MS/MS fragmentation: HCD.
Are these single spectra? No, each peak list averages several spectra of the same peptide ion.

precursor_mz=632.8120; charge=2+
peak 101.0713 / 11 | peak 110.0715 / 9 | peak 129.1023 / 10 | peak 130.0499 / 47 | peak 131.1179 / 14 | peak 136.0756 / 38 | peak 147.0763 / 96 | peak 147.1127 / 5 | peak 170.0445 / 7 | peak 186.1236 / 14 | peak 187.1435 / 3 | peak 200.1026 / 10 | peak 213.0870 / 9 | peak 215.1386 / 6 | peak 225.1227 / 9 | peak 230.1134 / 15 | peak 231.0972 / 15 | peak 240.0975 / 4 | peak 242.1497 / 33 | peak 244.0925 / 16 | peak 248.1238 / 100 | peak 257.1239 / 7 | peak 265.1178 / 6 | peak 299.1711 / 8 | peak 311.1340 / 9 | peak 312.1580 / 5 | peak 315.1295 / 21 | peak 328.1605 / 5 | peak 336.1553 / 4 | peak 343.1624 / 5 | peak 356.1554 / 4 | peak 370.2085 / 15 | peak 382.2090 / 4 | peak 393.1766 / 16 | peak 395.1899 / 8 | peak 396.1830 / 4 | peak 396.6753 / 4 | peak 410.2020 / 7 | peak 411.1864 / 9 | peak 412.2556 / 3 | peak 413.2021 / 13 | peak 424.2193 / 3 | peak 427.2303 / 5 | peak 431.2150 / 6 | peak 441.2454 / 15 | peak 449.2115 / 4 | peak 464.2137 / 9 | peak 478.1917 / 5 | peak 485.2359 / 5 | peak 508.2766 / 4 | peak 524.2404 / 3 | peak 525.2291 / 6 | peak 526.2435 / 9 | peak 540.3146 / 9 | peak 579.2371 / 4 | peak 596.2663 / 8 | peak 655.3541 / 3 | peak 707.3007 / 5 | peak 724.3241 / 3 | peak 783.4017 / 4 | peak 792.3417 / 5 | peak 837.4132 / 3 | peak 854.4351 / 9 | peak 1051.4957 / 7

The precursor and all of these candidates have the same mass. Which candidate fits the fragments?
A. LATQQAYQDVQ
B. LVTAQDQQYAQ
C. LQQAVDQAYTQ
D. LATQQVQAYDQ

Option C: LQQAVDQAYTQ.

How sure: 0.99
Fragment ions: imm Q at 101.0713 | y1-NH3 at 130.0499 | imm Y at 136.0756 | y1 at 147.0763 | internal QA at 200.1026 | b2-NH3 at 225.1227 | y2-H2O at 230.1134 | y2-NH3 at 231.0972 | b2 at 242.1497 | internal DQ at 244.0925 | y2 at 248.1238 | internal QQ at 257.1239 | internal YT at 265.1178 | internal QAV at 299.1711 | internal DQA at 315.1295 | internal QQA at 328.1605 | internal AYT at 336.1553 | internal VDQ at 343.1624 | b3 at 370.2085 | y3-H2O at 393.1766 | y3 at 411.1864 | b4-NH3 at 424.2193 | internal QQAV at 427.2303 | b4 at 441.2454 | y4-H2O at 464.2137 | internal DQAY at 478.1917 | b5 at 540.3146 | y6-H2O at 707.3007 | b7 at 783.4017 | b8-NH3 at 837.4132 | b8 at 854.4351